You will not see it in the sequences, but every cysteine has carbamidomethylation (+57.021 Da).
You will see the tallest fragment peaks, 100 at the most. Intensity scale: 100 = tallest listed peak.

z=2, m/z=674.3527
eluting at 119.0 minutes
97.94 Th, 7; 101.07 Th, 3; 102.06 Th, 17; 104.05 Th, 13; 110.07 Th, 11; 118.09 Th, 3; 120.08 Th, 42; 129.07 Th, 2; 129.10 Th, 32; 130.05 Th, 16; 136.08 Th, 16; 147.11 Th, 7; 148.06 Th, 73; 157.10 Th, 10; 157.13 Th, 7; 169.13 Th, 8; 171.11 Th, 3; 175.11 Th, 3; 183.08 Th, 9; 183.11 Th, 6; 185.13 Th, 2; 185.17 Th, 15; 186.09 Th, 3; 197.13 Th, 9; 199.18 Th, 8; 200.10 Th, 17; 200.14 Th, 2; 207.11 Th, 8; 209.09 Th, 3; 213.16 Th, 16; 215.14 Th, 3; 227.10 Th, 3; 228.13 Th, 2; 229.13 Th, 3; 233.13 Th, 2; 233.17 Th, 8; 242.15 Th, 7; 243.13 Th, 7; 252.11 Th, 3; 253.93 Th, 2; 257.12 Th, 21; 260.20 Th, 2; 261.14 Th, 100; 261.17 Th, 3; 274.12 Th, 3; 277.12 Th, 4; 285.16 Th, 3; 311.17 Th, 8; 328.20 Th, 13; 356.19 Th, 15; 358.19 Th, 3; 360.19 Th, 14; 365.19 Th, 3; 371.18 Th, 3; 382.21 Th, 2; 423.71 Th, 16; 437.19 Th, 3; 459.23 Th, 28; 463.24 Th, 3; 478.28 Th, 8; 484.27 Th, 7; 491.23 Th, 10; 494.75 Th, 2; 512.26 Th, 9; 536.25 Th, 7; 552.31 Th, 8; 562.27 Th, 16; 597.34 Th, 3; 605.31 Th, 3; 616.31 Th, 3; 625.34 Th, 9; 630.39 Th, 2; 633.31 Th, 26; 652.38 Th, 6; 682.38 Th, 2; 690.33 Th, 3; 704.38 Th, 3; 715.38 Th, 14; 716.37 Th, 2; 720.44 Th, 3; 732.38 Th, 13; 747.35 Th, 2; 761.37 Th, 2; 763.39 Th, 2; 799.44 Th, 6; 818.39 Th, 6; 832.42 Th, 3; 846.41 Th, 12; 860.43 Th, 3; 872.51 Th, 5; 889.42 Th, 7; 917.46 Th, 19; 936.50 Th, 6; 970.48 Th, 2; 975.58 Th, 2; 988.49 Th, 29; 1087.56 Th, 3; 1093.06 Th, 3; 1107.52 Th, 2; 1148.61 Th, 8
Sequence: VGAGAPVYMAAVLE (confidence 99%)
Modified residues: none
Monoisotopic mass: 1346.6904 Da
Mass error: +0.3 ppm
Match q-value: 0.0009
Residues whose order the peaks leave open: V1-G2, P6-V7
Fragment matches: internal-GA-CO 101.07; imm(E) 102.06; imm(M) 104.05; internal-GA 129.07; a2 129.10; y1-H2O 130.05; imm(Y) 136.08; y1 148.06; b2 157.10; internal-PV-CO 169.13; internal-AV 171.11; internal-VL-CO 185.17; internal-GAG 186.09; internal-PV 197.13; internal-AGA 200.10; a3 200.14; internal-VL 213.16; b3 228.13; internal-AAV 242.15; y2-H2O 243.13; internal-GAGA 257.12; y2 261.14; internal-MAA 274.12; b4 285.16; a5 328.20; b5 356.19; internal-PVY 360.19; internal-YMAA 437.19; y5-H2O 484.27; internal-PVYM 491.23; b7 552.31; internal-PVYMA 562.27; internal-PVYMAA 633.31; b8 715.38; b9 846.41; b10 917.46; b11-H2O 970.48; b11 988.49; b12 1087.56

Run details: The sample analysed here came from Nematostella vectensis. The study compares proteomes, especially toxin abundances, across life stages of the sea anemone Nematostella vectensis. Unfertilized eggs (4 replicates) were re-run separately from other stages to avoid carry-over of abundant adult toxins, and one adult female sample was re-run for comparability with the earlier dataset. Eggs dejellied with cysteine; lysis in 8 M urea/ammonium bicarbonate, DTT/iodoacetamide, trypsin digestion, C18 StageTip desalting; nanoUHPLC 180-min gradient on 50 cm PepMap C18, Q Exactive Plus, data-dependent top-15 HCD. Digestion of the proteins employed trypsin. Fragmentation mode: HCD.